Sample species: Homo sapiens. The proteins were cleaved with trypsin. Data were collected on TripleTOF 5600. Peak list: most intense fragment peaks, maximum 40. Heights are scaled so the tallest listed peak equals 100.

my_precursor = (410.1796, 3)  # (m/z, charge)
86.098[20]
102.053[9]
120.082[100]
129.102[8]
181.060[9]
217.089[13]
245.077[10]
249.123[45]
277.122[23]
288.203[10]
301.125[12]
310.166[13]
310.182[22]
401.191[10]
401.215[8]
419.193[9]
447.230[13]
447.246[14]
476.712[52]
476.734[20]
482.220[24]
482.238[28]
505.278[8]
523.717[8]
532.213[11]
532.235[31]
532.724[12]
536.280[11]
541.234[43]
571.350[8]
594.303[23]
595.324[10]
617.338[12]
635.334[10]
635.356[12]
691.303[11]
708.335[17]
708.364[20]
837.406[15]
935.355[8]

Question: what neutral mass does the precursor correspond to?
The expression (m/z − 1.00728) × 3 evaluates to 1227.517 Da.

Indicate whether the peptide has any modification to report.
Modifications to report: none.

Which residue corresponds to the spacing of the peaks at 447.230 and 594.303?
A gap of 147.073 fits phenylalanine (F), residue mass 147.068.

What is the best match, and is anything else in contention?
FEDENFHYK
Estimated confidence: 0.99

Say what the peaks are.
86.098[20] [none]
102.053[9] [none]
120.082[100] [immonium F]
129.102[8] [y1-H2O]
181.060[9] [none]
217.089[13] [none]
245.077[10] [int(ED)]
249.123[45] [a2]
277.122[23] [b2]
288.203[10] [none]
301.125[12] [none]
310.166[13] [none]
310.182[22] [y2]
401.191[10] [none]
401.215[8] [none]
419.193[9] [y6++]
447.230[13] [y3]
447.246[14] [none]
476.712[52] [y7++]
476.734[20] [none]
482.220[24] [none]
482.238[28] [none]
505.278[8] [none]
523.717[8] [none]
532.213[11] [none]
532.235[31] [y8-H2O++]
532.724[12] [y8-NH3++]
536.280[11] [none]
541.234[43] [y8++]
571.350[8] [none]
594.303[23] [y4]
595.324[10] [none]
617.338[12] [none]
635.334[10] [none]
635.356[12] [none]
691.303[11] [none]
708.335[17] [y5]
708.364[20] [none]
837.406[15] [y6]
935.355[8] [none]

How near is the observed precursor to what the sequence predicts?
The m/z calculates to 410.1805, so the error is -2.2 ppm.

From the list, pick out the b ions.
b2.